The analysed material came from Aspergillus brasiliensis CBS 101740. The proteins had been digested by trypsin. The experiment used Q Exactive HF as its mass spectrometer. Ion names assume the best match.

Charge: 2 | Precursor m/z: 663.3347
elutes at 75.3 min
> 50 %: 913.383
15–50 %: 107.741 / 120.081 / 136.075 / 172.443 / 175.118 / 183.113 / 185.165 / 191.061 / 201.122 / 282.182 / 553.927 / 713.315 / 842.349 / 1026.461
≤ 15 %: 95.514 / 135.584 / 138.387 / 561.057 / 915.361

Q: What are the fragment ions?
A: 913.383 y7, 282.182 b3-H2O, 1026.461 y8, 842.349 y6, 201.122 b2, 120.081 imm. F, 713.315 y5, 175.118 y1, 183.113 b2-H2O

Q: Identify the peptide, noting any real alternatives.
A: LSVIAEMEFMR
Match probability: 0.99
Could also be: none found